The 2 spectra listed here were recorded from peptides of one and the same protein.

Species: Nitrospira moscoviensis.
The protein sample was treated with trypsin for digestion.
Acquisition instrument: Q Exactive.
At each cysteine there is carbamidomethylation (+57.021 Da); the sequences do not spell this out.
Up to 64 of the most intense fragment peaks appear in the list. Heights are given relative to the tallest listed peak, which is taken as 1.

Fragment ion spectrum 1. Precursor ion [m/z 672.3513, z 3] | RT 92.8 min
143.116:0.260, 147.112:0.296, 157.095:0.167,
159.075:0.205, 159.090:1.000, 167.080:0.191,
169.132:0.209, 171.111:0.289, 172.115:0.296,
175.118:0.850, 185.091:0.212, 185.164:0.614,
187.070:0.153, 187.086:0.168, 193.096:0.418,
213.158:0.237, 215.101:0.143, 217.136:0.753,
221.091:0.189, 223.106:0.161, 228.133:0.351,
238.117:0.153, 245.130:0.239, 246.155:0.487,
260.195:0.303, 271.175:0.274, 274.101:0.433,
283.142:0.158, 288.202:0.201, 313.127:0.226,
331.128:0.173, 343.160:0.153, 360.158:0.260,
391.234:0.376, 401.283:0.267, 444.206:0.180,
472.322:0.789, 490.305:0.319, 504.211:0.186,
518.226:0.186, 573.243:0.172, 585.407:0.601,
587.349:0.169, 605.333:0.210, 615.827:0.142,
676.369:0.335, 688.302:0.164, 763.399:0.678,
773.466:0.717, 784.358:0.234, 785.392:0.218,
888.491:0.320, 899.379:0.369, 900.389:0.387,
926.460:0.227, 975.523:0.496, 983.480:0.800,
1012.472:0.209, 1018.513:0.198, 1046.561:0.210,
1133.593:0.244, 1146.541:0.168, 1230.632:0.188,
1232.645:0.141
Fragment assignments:
175.118	y_1+
185.164	a_2+
213.158	b_2+
228.133	int GGL
271.175	y_2-NH3+
274.101	int DTG
288.202	y_2+
343.160	int PSAS
401.283	y_3+
472.322	y_4+
585.407	y_5+
615.827	y_12++
773.466	y_7+
785.392	b_8+
888.491	y_8+
975.523	y_9+
1046.561	y_10+
1133.593	y_11+
1230.632	y_12+
Top candidate: LVDTGGLEPSASDGMLALIR
Estimated probability: 0.99
Close rivals: nothing close

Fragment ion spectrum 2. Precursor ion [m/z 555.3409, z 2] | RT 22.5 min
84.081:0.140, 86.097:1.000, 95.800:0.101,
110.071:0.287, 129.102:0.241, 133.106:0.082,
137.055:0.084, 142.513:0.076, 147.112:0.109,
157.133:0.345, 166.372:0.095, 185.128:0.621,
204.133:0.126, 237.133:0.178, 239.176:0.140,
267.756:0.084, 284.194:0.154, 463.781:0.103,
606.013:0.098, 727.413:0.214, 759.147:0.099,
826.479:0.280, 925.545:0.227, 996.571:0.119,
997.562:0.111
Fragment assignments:
84.081	immonium K-NH3
86.097	immonium L/I
129.102	y_1-H2O+
147.112	y_1+
157.133	a_2+
185.128	b_2+
204.133	y_2+
284.194	b_3+
727.413	y_7+
826.479	y_8+
925.545	y_9+
996.571	y_10+
Top candidate: IAVVGRPNVGK
Estimated probability: 0.99
Close rivals: nothing close

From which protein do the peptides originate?
GTPase Der (der, A0A0K2GJ36).

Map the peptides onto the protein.
LVDTGGLEPSASDGMLALIR (66-85), IAVVGRPNVGK (190-200).

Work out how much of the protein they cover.
31 of 450 residues; coverage 7%.